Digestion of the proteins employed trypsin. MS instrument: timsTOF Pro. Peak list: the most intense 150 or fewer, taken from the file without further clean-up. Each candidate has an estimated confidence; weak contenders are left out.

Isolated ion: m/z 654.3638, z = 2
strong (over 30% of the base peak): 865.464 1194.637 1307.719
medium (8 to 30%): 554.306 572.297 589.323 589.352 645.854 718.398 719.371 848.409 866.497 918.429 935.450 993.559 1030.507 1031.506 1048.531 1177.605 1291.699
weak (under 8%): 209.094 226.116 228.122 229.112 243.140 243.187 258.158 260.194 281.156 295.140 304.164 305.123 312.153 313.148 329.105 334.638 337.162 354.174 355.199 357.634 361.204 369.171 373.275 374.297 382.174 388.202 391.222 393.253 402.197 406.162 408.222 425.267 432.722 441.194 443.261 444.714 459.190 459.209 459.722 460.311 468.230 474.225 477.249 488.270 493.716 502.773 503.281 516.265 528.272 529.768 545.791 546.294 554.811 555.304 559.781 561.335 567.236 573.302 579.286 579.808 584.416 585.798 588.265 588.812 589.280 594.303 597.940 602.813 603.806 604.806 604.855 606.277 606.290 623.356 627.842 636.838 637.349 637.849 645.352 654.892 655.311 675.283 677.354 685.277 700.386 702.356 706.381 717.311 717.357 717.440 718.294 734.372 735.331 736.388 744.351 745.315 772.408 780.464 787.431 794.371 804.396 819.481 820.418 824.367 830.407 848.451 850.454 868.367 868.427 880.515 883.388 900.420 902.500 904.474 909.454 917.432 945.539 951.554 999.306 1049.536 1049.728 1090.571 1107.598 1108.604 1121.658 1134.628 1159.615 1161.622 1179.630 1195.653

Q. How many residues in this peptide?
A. The peptide is 11 residues long.

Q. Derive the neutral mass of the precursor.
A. 1306.713 Da, where the mass equals 2 times (m/z − 1.00728).

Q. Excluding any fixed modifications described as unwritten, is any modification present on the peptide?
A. No modifications to list.

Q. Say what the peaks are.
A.
- 260.194: y2
- 373.275: y3
- 406.162: FEE internal
- 443.261: b4
- 459.209: EESI internal
- 459.722: b8-NH3^2
- 460.311: y4
- 468.230: b8^2
- 477.249: SNKF internal
- 488.270: y8-H2O^2
- 516.265: b9-NH3^2
- 545.791: y9-NH3^2
- 554.306: y9^2
- 554.811: y9^2 iso1
- 572.297: b10-H2O^2
- 588.812: y10-H2O^2
- 589.352: y5
- 645.352: precursor-H2O^2
- 645.854: precursor-NH3^2
- 700.386: y6-H2O
- 702.356: b6-NH3
- 718.398: y6
- 719.371: b6
- 820.418: a7
- 830.407: b7-H2O
- 848.409: b7
- 848.451: y7-NH3
- 865.464: y7
- 917.432: b8-H2O
- 918.429: b8-NH3
- 935.450: b8
- 993.559: y8
- 1030.507: b9-H2O
- 1031.506: b9-H2O iso1
- 1048.531: b9
- 1049.536: b9 iso1
- 1090.571: y9-NH3
- 1107.598: y9
- 1108.604: y9 iso1
- 1161.622: b10
- 1177.605: y10-NH3
- 1194.637: y10
- 1307.719: precursor

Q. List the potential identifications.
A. LSNKFEESIIK - 0.99

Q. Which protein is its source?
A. Protein disulfide-isomerase (LOC115197107, A0A673ZEI9, Salmo trutta), residues 212 to 222.

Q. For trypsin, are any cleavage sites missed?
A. 1: after K4.